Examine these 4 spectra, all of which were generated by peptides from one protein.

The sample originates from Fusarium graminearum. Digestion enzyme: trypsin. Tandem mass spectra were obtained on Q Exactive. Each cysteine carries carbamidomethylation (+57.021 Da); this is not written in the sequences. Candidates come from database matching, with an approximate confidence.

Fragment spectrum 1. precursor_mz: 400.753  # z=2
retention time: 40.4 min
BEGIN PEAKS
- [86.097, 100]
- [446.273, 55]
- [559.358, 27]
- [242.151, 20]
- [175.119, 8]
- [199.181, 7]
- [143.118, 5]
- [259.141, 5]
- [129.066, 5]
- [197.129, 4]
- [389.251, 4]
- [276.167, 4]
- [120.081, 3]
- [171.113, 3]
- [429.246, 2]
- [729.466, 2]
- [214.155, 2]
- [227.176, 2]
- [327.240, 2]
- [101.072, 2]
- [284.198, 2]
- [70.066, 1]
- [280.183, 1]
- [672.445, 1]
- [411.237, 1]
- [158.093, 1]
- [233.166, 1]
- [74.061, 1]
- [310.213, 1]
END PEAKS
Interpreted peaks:
175.12 → y1
276.17 → y2
389.25 → y3
446.27 → y4
559.36 → y5
280.18 → y5^2
672.45 → y6
729.47 → y7
129.07 → b2
242.15 → b3
158.09 → y1-17
259.14 → y2-17
429.25 → y4-17
101.07 → a2
214.16 → a3
143.12 → internal-GL-28
171.11 → internal-GL
199.18 → internal-LL-28
227.18 → internal-LL
284.20 → internal-GLL
74.06 → T immonium
86.10 → L/I immonium
Best match: AGLLGLTR 0.99

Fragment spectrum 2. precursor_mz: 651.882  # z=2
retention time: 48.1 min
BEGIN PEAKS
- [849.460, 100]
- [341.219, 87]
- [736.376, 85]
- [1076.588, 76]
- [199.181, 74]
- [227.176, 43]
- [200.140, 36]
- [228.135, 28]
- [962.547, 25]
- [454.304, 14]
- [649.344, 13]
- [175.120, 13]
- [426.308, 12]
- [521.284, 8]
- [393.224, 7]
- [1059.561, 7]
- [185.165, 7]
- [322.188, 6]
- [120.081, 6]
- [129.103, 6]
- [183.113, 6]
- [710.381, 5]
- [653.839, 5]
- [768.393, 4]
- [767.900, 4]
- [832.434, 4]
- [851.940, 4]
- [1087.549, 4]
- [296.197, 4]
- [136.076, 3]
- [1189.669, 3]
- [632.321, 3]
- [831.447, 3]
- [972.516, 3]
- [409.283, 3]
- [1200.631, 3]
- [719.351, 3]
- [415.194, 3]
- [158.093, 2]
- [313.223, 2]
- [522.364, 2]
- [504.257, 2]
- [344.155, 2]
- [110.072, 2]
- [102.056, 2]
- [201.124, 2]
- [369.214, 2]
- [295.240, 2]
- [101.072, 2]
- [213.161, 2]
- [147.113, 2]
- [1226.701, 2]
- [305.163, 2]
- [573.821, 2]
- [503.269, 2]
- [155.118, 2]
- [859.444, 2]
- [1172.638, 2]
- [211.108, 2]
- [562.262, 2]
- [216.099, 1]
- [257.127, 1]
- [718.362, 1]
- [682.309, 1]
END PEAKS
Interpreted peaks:
175.12 → y1
322.19 → y2
393.22 → y3
521.28 → y4
649.34 → y5
736.38 → y6
849.46 → y7
962.55 → y8
1076.59 → y9
1189.67 → y10
227.18 → b2
341.22 → b3
454.30 → b4
158.09 → y1-17
305.16 → y2-17
504.26 → y4-17
632.32 → y5-17
718.36 → y6-18
719.35 → y6-17
831.45 → y7-18
832.43 → y7-17
1059.56 → y9-17
1172.64 → y10-17
199.18 → a2
313.22 → a3
426.31 → a4
183.11 → internal-IS-18
200.14 → internal-IN-28
201.12 → internal-IS
216.10 → internal-SQ
228.14 → internal-IN
257.13 → internal-QQ
344.16 → internal-SQQ
415.19 → internal-SQQA
101.07 → Q immonium
120.08 → F immonium
Best match: IINIISQQAFR 0.99

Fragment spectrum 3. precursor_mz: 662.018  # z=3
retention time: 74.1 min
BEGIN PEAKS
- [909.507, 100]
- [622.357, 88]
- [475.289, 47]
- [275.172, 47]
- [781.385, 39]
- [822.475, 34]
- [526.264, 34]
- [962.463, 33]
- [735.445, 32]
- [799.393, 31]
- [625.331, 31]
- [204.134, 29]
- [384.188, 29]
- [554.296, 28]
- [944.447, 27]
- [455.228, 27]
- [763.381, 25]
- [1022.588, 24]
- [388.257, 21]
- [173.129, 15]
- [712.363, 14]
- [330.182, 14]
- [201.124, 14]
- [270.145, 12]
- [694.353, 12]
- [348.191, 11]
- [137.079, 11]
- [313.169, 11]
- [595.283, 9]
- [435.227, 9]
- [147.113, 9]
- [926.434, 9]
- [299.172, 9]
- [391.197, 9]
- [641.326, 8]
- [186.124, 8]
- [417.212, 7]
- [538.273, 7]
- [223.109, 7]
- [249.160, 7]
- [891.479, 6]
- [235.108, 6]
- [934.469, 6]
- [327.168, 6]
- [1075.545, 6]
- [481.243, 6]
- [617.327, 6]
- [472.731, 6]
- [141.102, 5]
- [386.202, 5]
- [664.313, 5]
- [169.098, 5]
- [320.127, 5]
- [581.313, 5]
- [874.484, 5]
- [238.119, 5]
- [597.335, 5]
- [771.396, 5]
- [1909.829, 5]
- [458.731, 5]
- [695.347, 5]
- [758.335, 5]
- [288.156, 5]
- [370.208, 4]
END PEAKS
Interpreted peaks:
147.11 → y1
204.13 → y2
275.17 → y3
388.26 → y4
475.29 → y5
622.36 → y6
735.45 → y7
822.48 → y8
909.51 → y9
1022.59 → y10
169.10 → b2
327.17 → b4
455.23 → b5
526.26 → b6
625.33 → b7
712.36 → b8
799.39 → b9
962.46 → b10
1075.55 → b11
186.12 → y2-18
238.12 → b3-18
694.35 → b8-18
781.39 → b9-18
944.45 → b10-18
141.10 → a2
299.17 → a4
597.34 → a7
934.47 → a10
173.13 → internal-LS-28
201.12 → internal-LS
235.11 → internal-FS
270.15 → internal-LSS-18
288.16 → internal-LSS
330.18 → internal-SLF-18
348.19 → internal-SLF
370.21 → internal-AQAV
384.19 → internal-PSAQ
386.20 → internal-QAVS
435.23 → internal-SSLF
554.30 → internal-PSAQAV
Best match: APSAQAVSSYLSSLFSLAGK 0.98

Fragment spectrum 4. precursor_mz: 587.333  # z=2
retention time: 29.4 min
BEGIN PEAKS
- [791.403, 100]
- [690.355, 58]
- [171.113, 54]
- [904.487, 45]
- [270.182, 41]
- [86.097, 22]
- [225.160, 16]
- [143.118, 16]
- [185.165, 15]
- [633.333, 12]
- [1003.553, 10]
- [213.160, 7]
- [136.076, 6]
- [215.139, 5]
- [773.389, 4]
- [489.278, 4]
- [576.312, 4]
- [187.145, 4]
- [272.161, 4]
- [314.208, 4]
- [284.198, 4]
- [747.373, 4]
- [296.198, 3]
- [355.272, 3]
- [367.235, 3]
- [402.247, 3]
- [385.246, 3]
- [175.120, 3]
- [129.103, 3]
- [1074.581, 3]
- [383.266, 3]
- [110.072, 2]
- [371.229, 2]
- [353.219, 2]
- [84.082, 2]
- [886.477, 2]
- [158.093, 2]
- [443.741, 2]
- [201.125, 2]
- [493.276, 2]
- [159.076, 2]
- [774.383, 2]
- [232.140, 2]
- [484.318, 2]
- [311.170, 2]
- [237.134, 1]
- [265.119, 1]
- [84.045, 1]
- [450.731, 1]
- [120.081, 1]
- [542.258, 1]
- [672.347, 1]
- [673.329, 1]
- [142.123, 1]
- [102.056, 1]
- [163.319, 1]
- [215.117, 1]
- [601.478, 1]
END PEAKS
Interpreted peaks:
175.12 → y1
232.14 → y2
402.25 → y4
489.28 → y5
576.31 → y6
633.33 → y7
690.36 → y8
791.40 → y9
904.49 → y10
1003.55 → y11
171.11 → b2
270.18 → b3
383.27 → b4
484.32 → b5
158.09 → y1-17
215.12 → y2-17
672.35 → y8-18
673.33 → y8-17
773.39 → y9-18
774.38 → y9-17
886.48 → y10-18
443.74 → y10-18^2
493.28 → y11-18^2
143.12 → a2
355.27 → a4
159.08 → internal-TG
185.17 → internal-VI-28
187.15 → internal-IT-28
213.16 → internal-VI
215.14 → internal-IT
272.16 → internal-ITG
284.20 → internal-AVI
296.20 → internal-VIT-18
314.21 → internal-VIT
371.23 → internal-VITG
385.25 → internal-AVIT
86.10 → L/I immonium
Best match: VAVITGGSSGIGR 0.99

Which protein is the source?
Ketoreductase domain-containing protein (FUG_LOCUS220942, A0A2H3FU03, Gibberella zeae).

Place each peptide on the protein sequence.
APSAQAVSSYLSSLFSLAGK (2-21), VAVITGGSSGIGR (22-34), IINIISQQAFR (151-161), AGLLGLTR (174-181).

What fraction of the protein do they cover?
52 of 264 amino acid residues (20%).